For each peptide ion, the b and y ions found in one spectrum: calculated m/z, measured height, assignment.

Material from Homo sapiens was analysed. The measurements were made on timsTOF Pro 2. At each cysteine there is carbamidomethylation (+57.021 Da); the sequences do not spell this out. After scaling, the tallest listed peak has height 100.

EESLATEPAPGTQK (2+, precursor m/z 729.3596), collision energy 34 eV
346.124|24 [b3]; 530.246|33 [b5];
530.293|40 [y5]; 601.330|13 [y6];
698.383|100 [y7]; 760.336|21 [b7];
928.426|27 [b9]; 928.473|61 [y9];
999.511|20 [y10]

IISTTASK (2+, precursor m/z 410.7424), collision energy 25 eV
305.182|23 [y3]; 314.207|32 [b3];
406.230|13 [y4]; 507.277|25 [y5];
594.309|100 [y6]; 674.372|27 [b7];
707.393|53 [y7]

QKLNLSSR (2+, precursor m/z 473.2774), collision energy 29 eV
257.161|5 [b2]; 262.151|6 [y2];
349.183|13 [y3]; 370.245|10 [b3];
462.267|25 [y4]; 484.288|10 [b4];
576.310|66 [y5]; 689.394|100 [y6];
771.436|12 [b7]; 817.489|7 [y7]

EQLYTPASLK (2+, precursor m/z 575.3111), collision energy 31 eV
258.108|25 [b2]; 260.197|16 [y2];
347.229|21 [y3]; 371.193|21 [b3];
418.266|7 [y4]; 515.319|78 [y5];
534.256|26 [b4]; 616.366|91 [y6];
635.304|21 [b5]; 779.430|100 [y7];
803.393|16 [b7]; 892.514|96 [y8];
1003.509|4 [b9]

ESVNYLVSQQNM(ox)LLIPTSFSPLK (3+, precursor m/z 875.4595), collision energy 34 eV
357.250|51 [y3]; 430.193|29 [b4];
438.745|25 [y8++]; 444.282|12 [y4];
593.257|25 [b5]; 678.382|9 [y6];
681.889|47 [y12++]; 706.341|28 [b6];
738.910|19 [y13++]; 779.430|11 [y7];
802.939|28 [y14++]; 805.409|40 [b7];
876.483|100 [y8]; 892.441|33 [b8];
910.485|57 [y16++]; 960.019|41 [y17++];
989.567|25 [y9]; 1016.561|23 [y18++];
1098.093|31 [y19++]; 1102.651|17 [y10];
1148.558|9 [b10]

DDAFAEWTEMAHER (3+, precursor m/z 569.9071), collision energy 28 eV
231.061|28 [b2]; 302.098|22 [b3];
304.162|31 [y2]; 441.220|28 [y3];
449.167|17 [b4]; 512.258|24 [y4];
520.204|14 [b5]; 530.237|23 [y8++];
594.759|63 [y9++]; 630.277|67 [y10++];
643.298|29 [y5]; 703.812|100 [y11++];
739.330|52 [y12++]; 772.341|66 [y6];
796.844|19 [y13++]; 835.326|7 [b7];
873.388|60 [y7]; 936.373|12 [b8];
1059.468|30 [y8]; 1188.510|12 [y9]

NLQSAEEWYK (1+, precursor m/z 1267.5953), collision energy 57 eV
356.193|100 [b3]; 443.225|70 [b4];
496.255|24 [y3]; 514.262|87 [b5];
625.298|53 [y4]; 643.305|35 [b6];
754.341|56 [y5]; 772.347|25 [b7];
825.378|40 [y6]; 912.410|27 [y7];
958.427|31 [b8]; 1040.468|22 [y8];
1121.490|56 [b9]; 1153.552|11 [y9]

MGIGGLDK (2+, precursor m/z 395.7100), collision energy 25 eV
262.140|14 [y2]; 302.153|12 [b3];
359.175|7 [b4]; 375.224|14 [y3];
416.196|6 [b5]; 432.245|12 [y4];
489.267|99 [y5]; 529.280|7 [b6];
602.351|50 [y6]; 659.372|100 [y7]

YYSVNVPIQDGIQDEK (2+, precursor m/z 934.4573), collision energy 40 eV
276.155|44 [y2]; 327.134|31 [b2];
391.182|54 [y3]; 414.166|45 [b3];
513.234|52 [b4]; 519.241|35 [y4];
627.277|24 [b5]; 689.346|40 [y6];
726.346|100 [b6]; 804.373|27 [y7];
823.398|31 [b7]; 932.432|34 [y8];
936.483|42 [b8]; 1045.516|13 [y9];
1142.569|99 [y10]; 1179.568|22 [b10];
1241.637|38 [y11]; 1349.674|12 [b12];
1355.680|19 [y12]; 1541.781|6 [y14];
1592.759|30 [b14]

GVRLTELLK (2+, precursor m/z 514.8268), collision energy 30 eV
260.197|25 [y2]; 373.281|16 [y3];
502.324|18 [y4]; 527.330|22 [b5];
603.371|9 [y5]; 656.373|83 [b6];
716.455|15 [y6]; 769.457|100 [b7];
872.556|14 [y7]; 882.541|41 [b8]

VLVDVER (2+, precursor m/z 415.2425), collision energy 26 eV
213.160|11 [b2]; 304.162|5 [y2];
312.228|3 [b3]; 403.230|24 [y3];
427.255|10 [b4]; 518.257|42 [y4];
617.325|100 [y5]; 730.409|30 [y6]

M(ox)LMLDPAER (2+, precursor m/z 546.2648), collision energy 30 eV
261.127|9 [b2]; 392.167|34 [b3];
472.251|66 [y4]; 505.251|46 [b4];
587.278|41 [y5]; 700.362|44 [y6];
831.403|100 [y7]; 944.487|21 [y8]

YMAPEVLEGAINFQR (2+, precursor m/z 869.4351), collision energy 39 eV
295.111|100 [b2]; 366.148|46 [b3];
450.246|31 [y3]; 463.201|21 [b4];
564.289|66 [y4]; 592.244|40 [b5];
677.373|70 [y5]; 691.312|55 [b6];
748.410|57 [y6]; 804.396|47 [b7];
805.432|55 [y7]; 933.439|60 [b8];
934.474|63 [y8]; 990.460|33 [b9];
1047.558|70 [y9]; 1061.497|38 [b10];
1146.627|28 [y10]; 1174.581|27 [b11];
1275.669|42 [y11]; 1288.624|8 [b12];
1372.722|24 [y12]; 1443.759|29 [y13]